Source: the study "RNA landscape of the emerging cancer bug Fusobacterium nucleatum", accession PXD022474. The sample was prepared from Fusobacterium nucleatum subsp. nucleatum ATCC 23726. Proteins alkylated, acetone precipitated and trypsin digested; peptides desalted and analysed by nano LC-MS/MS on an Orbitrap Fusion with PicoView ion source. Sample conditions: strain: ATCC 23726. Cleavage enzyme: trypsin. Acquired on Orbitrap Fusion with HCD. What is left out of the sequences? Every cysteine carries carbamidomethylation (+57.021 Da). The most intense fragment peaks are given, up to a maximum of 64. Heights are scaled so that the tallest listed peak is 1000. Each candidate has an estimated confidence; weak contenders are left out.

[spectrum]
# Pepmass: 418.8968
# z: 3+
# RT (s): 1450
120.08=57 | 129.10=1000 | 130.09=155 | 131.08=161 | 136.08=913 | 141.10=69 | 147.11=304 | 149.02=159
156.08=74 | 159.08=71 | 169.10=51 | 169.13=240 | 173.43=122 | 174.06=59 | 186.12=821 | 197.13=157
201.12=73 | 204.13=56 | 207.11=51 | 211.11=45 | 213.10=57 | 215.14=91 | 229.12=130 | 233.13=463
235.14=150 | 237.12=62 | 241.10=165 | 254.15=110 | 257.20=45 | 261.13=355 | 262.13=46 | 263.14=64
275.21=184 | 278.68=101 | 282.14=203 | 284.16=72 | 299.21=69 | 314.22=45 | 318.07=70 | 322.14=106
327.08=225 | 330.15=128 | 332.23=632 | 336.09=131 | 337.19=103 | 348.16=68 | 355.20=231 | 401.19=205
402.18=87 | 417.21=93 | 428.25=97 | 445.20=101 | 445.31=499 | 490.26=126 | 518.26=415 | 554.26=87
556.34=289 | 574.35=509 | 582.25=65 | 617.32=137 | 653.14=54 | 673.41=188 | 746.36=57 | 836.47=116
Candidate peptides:
1. M[Oxidation]LSAYVEIGKK (85%)
2. M[Oxidation]LSAYVELGKK (15%)
Monoisotopic mass: 1253.6690 Da; Precursor error: -0.3 ppm; From protein: Autotransporter beta-domain protein (HMPREF0397_2106, D5RFX1); Protein positions: 236-246; Precursor neutral mass: 1253.669 Da; Residues the ladder does not order: M1-L2, A4-Y5
What each peak is for the leading candidate: 129.10 -> y1-H2O | 130.09 -> y1-NH3 | 131.08 -> int SA-CO | 136.08 -> immonium Y | 147.11 -> y1 | 159.08 -> int SA | 186.12 -> int GK | 197.13 -> b2-CH4SO | 201.12 -> int LS | 211.11 -> int VE-H2O | 229.12 -> int VE | 233.13 -> a2 | 257.20 -> y2-H2O | 261.13 -> b2 | 275.21 -> y2 | 278.68 -> y5-H2O++ | 284.16 -> b3-CH4SO | 299.21 -> int IGK | 314.22 -> y3-H2O | 322.14 -> int SAY | 330.15 -> b3-H2O | 332.23 -> y3 | 348.16 -> b3 | 355.20 -> b4-CH4SO | 401.19 -> b4-H2O | 428.25 -> int EIGK | 445.31 -> y4 | 518.26 -> b5-CH4SO | 556.34 -> y5-H2O | 574.35 -> y5 | 582.25 -> b5